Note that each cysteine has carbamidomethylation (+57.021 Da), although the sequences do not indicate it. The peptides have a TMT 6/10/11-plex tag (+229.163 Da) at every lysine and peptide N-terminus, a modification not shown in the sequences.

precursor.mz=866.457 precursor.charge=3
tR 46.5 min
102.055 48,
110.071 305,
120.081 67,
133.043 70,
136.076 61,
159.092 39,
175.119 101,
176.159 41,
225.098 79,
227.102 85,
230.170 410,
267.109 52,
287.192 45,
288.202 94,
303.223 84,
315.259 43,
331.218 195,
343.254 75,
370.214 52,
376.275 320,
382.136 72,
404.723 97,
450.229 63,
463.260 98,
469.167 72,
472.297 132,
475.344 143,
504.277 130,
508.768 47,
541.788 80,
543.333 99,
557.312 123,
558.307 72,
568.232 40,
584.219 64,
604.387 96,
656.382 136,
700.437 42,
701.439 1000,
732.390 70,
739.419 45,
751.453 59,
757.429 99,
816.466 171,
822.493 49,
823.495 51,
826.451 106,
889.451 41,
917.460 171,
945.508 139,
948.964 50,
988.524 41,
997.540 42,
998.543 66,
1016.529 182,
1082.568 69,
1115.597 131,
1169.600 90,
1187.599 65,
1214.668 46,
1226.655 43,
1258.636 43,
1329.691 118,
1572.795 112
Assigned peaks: 376.275 y1 +K | 475.344 y2 +V | 604.387 y3 +E | 701.439 y4 +P | 816.466 y5 +D | 945.508 y6 +E | 1082.568 y7 +H | 541.788 y7^2+ | 1169.600 y8 +S | 331.218 b1 +T | 557.312 b3 +PE | 656.382 b4 +V | 757.429 b5 +T | 917.460 b6 +C | 1016.529 b7 +V | 1115.597 b8 +V | 1214.668 b9 +V | 1329.691 b10 +D | 948.964 b15^2+ | 739.419 b5-H2O | 303.223 a1 | 225.098 int. SH | 227.102 int. PE | 267.109 int. HE | 382.136 int. HED | 469.167 int. SHED | 102.055 Imm-E | 110.071 Imm-H | 133.043 Imm-C(cam) | 230.170 whole tag
Rank 1: TPEVTCVVVDVSHEDPEVK (prob. 0.99)
PTMs: only the fixed ones
Molecular formula: C107[13C]8H187N25[15N]2O38S
Calculated monoisotopic mass: 2596.3460 Da
Backbone bonds with an ion: 17 of 18
Precursor neutral mass: 2596.349 Da
Another precursor seems to contribute: LEAPELDLDSELR, 2+, precursor 864.96. Ions: 175.119 y1 | 288.202 y2 | 472.297 b2 | 504.277 y4 | 543.333 b3 | 732.390 y6 | 997.540 b7

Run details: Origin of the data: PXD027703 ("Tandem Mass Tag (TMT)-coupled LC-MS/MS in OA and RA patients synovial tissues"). organism=Homo sapiens. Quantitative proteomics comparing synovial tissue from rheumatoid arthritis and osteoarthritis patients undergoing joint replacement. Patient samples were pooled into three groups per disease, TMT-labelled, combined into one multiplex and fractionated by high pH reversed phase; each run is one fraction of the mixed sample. Conditions of this sample: run type: fraction series; material: synovial tissue; mixed groups: rheumatoid arthritis pools and osteoarthritis pools; extract: high pH reversed-phase peptide fraction. Cleaved with trypsin. Note that the data were acquired on Q Exactive with HCD fragmentation.